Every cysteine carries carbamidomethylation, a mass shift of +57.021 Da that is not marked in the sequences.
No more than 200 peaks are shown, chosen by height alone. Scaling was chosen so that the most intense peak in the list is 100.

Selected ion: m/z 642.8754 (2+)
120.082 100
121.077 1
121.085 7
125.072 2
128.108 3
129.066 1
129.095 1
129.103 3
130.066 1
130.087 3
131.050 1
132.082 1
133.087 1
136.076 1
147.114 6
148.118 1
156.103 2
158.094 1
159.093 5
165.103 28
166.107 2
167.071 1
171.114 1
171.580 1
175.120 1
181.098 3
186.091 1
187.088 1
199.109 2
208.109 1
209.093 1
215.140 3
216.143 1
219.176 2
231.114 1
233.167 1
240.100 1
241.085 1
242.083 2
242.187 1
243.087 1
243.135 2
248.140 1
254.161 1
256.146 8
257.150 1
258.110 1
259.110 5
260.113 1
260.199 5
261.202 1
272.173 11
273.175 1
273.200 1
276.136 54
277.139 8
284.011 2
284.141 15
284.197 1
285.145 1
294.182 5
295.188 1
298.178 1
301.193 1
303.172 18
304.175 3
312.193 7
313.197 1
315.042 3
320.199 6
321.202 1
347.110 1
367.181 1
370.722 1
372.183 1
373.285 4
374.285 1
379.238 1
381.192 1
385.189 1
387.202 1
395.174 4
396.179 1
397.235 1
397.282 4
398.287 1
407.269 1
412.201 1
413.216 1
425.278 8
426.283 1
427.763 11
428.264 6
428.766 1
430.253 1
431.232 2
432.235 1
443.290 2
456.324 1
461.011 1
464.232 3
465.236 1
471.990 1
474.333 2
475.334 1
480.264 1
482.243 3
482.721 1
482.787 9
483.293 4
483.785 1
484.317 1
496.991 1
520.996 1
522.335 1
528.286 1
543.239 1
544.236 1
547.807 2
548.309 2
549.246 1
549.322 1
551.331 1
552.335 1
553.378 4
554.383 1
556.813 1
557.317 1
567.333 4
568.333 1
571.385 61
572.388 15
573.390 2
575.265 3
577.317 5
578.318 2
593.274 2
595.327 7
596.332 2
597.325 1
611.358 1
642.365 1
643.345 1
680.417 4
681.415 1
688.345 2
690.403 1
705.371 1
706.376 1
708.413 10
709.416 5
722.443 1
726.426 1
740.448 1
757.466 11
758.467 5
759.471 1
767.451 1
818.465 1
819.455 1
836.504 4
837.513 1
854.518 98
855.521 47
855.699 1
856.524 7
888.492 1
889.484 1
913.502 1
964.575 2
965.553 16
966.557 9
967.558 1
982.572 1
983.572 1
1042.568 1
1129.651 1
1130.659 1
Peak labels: y1 +K (147.114) | y2 +L (260.199) | y3 +L (373.285) | y4 +T (474.333) | y5 +P (571.385) | y6 +W (757.466) | y6^2 (379.238) | y7 +P (854.518) | y7^2 (427.763) | y8 +Q (982.572) | y9 +F (1129.651) | b1 +[+42.0106]-L (156.103) | b2 +F (303.172) | b3 +Q (431.232) | b4 +P (528.286) | y1-H2O (129.103) | y1-NH3 (130.087) | y2-H2O (242.187) | y4-H2O (456.324) | y5-H2O (553.378) | y6-NH3^2 (370.722) | y7-H2O (836.504) | y8-H2O (964.575) | y8-NH3 (965.553) | y8-H2O^2 (482.787) | y9-NH3^2 (556.813) | a1 (128.108) | int. PT-CO (171.114) | int. PT-H2O (181.098) | int. PT (199.109) | int. TL (215.140) | int. FQ-CO (248.140) | int. PW-CO (256.146) | int. FQ (276.136) | int. PW (284.141) | int. PTL-H2O (294.182) | int. PTL (312.193) | int. WPT-H2O (367.181) | int. PWP (381.192) | int. WPT (385.189) | int. QPW (412.201) | int. PTLL (425.278) | int. PWPT (482.243) | int. PWPTL (595.327) | int. PWPTLL (708.413) | Imm-F (120.082) | Imm-W (159.093) | Imm-F M+1 (121.085) | y1 M+1 (148.118) | int. TL M+1 (216.143) | int. PW-CO M+1 (257.150) | y2 M+1 (261.202) | int. FQ M+1 (277.139) | int. PW M+1 (285.145) | int. PTL-H2O M+1 (295.188) | b2 M+1 (304.175) | int. PTL M+1 (313.197) | y3 M+1 (374.285) | int. PTLL M+1 (426.283) | y7^2 M+1 (428.264) | y7^2 M+2 (428.766) | b3 M+1 (432.235) | y4 M+1 (475.334) | y8-H2O^2 M+1 (483.293) | y5-H2O M+1 (554.383) | y9-NH3^2 M+1 (557.317) | y5 M+1 (572.388) | y5 M+2 (573.390) | int. PWPTL M+1 (596.332) | int. PWPTLL M+1 (709.416) | y6 M+1 (758.467) | y6 M+2 (759.471) | y7-H2O M+1 (837.513) | y7 M+1 (855.521) | y7 M+2 (856.524) | y8-NH3 M+1 (966.557) | y8-NH3 M+2 (967.558) | y8 M+1 (983.572) | y9 M+1 (1130.659)
Candidate: [+42.0106]-LFQPWPTLLK (confidence 99%)
Modifications: acetylation on the N-terminus
Chemical formula: C65H97N13O14
Matched intensity: 82%
Bond coverage: 9 of 9
From protein: E3 ubiquitin-protein ligase CBL-C (CBLC, Q9ULV8)
Species: Homo sapiens

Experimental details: The specimen is from Homo sapiens. The proteins had been digested by trypsin. Fragmentation used: HCD.